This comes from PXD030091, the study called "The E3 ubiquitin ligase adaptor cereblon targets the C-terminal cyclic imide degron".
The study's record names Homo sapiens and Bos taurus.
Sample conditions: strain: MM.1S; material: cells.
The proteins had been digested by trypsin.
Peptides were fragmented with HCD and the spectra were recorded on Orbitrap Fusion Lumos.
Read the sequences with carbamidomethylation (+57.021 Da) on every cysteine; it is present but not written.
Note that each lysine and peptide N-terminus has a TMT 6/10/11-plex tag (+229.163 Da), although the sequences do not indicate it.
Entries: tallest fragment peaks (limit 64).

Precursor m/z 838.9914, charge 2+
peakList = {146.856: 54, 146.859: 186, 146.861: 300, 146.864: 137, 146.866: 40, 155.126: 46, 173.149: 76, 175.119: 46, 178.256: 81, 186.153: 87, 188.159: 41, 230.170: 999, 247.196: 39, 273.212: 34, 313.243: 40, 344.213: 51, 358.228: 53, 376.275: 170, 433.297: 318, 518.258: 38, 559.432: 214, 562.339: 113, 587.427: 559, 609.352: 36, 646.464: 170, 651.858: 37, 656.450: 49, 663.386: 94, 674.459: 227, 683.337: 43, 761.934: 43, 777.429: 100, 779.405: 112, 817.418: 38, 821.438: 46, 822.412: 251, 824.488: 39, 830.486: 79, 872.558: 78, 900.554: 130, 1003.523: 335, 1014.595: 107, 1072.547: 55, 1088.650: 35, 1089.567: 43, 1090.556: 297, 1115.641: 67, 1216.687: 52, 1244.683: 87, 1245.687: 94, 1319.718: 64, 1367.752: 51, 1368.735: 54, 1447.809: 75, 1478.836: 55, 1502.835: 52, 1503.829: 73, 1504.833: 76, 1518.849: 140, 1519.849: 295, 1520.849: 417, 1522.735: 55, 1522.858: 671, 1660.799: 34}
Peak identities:
tag ion	230.170
y1	376.275
y2	433.297
a1	559.432
y3	562.339
b1	587.427
a2	646.464
b2-H2O	656.450
y4	663.386
b2	674.459
y5	777.429
precursor-NH3²⁺	830.486
a4	872.558
b4	900.554
y7	1003.523
b5	1014.595
y8-H2O	1072.547
y8	1090.556
b6	1115.641
a7	1216.687
b7	1244.683
b7 M+1	1245.687
Potential peptides:
  KSPENTEGK, probability 99%
Modifications: only the fixed ones; Elemental formula: C64[13C]12H128N15[15N]3O23; Theoretical neutral mass: 1675.9713 Da; Precursor error: -1.8 ppm; Share of listed intensity explained: 51%; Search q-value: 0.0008; Observed mass: 1675.968 Da